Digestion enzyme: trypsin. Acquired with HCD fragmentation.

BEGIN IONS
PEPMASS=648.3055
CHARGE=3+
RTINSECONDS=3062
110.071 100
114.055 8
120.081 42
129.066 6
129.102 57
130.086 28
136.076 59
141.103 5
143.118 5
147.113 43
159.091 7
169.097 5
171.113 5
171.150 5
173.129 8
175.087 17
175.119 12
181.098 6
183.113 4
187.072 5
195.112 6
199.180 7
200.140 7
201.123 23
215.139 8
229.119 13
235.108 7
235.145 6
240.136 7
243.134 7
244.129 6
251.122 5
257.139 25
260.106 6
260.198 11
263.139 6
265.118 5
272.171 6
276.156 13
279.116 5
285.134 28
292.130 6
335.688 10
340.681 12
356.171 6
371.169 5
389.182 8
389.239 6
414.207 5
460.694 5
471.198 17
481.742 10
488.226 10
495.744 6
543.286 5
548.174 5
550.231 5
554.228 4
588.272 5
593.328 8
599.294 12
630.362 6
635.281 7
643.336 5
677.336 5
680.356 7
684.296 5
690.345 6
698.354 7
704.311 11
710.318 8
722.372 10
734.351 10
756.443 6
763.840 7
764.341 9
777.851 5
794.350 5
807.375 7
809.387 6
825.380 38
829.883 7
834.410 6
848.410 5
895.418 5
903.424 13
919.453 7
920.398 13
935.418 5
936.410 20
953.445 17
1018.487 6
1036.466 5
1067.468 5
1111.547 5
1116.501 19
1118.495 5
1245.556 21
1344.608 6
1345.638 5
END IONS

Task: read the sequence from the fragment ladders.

The 3+ precursor ion, m/z 648.3055, has neutral mass 1941.895 Da.

y series, read from the C-terminus, beginning at water plus a proton (19.018):
y1 147.113: +128.095 = K
y2 276.156: +129.043 = E
y3 389.239: +113.083 = L/I
y5 593.328: +204.089 = a gap, perhaps F + G
y6 722.372: +129.044 = E
y7 825.380: +103.008 = C
y8 953.445: +128.065 = Q
y9 1116.501: +163.056 = Y
y10 1245.556: +129.055 = E
y11 1344.608: +99.052 = V
The gap from the last y ion to the whole peptide (MH+) is 598.29, which corresponds to an unread stretch

b ions: N-terminus first, starting mass one proton (1.007):
b2 285.134: +284.127 = a gap, perhaps F + H
b3 356.171: +71.037 = A
b4 471.198: +115.027 = D
b5 599.294: +128.096 = K
b6 698.354: +99.060 = V

Reading, N- to C-terminus: [284.127 Da]ADKVEYQCE[204.089 Da]LEK (unresolved stretches are given as masses). L is written for L/I.

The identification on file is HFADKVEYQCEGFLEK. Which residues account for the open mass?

284.127 Da is HF, whose residues add up to 284.127.
204.089 Da is GF, whose residues add up to 204.090.
Peptide mass: 1941.893 Da (calculated).

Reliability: 99%
Peak assignments: 110.071 [Imm-H], 120.081 [Imm-F], 129.102 [y1-H2O], 130.086 [y1-NH3], 136.076 [Imm-Y], 147.113 [y1], 187.072 [internal AD], 201.123 [internal VE-CO], 215.139 [internal LE-CO], 229.119 [internal VE], 243.134 [internal LE], 244.129 [internal DK], 257.139 [a2], 276.156 [y2], 285.134 [b2], 292.130 [internal YQ], 340.681 [b6-H2O++], 356.171 [b3], 389.239 [y3], 414.207 [b7++], 471.198 [b4], 495.744 [b8++], 593.328 [y5], 599.294 [b5], 680.356 [b6-H2O], 698.354 [b6], 704.311 [b12++], 722.372 [y6], 777.851 [b13++], 807.375 [y7-H2O], 809.387 [b7-H2O], 825.380 [y7], 829.883 [y14++], 903.424 [y15++], 935.418 [y8-H2O], 936.410 [y8-NH3], 953.445 [y8], 1116.501 [y9], 1245.556 [y10], 1344.608 [y11]